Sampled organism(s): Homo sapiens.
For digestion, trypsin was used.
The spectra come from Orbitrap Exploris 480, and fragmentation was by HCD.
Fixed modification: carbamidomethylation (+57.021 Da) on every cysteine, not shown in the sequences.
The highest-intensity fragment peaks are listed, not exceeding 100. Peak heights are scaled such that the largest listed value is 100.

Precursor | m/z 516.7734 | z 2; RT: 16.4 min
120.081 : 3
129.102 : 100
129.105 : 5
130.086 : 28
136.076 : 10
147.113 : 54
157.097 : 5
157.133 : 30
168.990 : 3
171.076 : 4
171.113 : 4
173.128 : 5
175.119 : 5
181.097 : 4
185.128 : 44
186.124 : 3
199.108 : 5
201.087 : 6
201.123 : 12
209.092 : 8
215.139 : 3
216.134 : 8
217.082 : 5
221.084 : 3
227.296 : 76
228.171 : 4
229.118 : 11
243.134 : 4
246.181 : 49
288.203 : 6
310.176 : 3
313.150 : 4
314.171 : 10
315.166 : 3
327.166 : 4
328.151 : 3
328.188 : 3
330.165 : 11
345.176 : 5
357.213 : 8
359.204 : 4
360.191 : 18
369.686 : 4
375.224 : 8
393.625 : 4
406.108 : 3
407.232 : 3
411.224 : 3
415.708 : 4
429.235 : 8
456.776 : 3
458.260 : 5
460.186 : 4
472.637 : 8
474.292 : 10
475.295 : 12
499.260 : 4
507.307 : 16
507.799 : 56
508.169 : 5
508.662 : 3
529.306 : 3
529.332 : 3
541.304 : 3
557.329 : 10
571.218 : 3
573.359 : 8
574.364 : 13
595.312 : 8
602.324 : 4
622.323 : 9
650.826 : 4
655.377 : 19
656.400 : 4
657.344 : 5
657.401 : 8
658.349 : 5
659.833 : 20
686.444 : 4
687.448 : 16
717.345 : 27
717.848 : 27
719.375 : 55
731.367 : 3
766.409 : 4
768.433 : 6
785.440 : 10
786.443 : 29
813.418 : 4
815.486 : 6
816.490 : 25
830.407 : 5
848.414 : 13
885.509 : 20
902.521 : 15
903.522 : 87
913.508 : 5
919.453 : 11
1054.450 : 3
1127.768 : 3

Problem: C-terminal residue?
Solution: Lysine, i.e. K.

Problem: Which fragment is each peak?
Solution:
ion	m/z
y_1 +K	147.113
y_3 +M(+15.99)L	407.232
y_5 +SQ	622.323
y_6 +P	719.375
y_6 2+	360.191
y_7 +E	848.414
y_8 +A	919.453
b_2 +LA	185.128
b_3 +E	314.171
b_4 +P	411.224
y_1-H2O	129.102
y_1-NH3	130.086
y_6-CH4SO	655.377
y_7-H2O	830.407
y_7-H2O 2+	415.708
a_2	157.133
int PSQ	313.150
int PSQM(+15.99)	460.186

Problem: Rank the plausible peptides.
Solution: LAEPSQM(+15.99)LK
Match confidence: very strong, 99%
Could also be: none found
Another precursor seems to contribute: KSELVVEVK (2+, m/z 515.81): b_2 216.134, y_2 246.181, b_3 345.176, y_3 375.224, b_4 458.260, y_4 474.292, b_5 557.329, y_5 573.359, b_6 656.400, y_6 686.444, b_7 785.440, y_7 815.486, y_8 902.521